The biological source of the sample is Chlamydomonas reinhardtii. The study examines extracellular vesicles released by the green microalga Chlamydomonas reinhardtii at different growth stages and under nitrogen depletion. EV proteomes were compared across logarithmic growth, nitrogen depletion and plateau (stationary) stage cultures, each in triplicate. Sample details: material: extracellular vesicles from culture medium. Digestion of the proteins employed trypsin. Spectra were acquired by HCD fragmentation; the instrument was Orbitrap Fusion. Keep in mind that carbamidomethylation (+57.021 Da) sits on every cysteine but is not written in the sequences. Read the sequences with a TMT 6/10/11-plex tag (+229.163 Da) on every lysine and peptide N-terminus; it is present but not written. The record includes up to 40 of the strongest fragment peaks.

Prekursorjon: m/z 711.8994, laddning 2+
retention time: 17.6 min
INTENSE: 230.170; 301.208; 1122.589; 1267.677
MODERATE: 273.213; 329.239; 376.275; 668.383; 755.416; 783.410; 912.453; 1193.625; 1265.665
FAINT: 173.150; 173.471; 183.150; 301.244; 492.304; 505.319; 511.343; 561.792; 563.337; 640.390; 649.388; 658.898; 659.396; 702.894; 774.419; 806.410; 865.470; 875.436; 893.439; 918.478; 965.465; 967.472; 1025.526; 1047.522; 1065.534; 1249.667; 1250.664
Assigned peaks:
230.170	intact tag
273.213	a1
301.208	b1
376.275	y1
505.319	y2
511.343	b3
640.390	b4
668.383	y3
702.894	precursor-18(2+)
755.416	b5
783.410	y4
912.453	y5
918.478	b6
1047.522	b7
1122.589	y7
Rank 1: APIEDYEK
Posterior probability: 99%
Modified residues: only the fixed ones; Monoisotopic mass: 1421.7808 Da; Backbone bonds with an ion: 6 of 7; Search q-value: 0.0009; Protein match: Uncharacterized protein (CHLRE_12g534050v5, A0A2K3D506); Position in protein: 432-439; Species: Chlamydomonas reinhardtii; Residues whose order the peaks leave open: P2-I3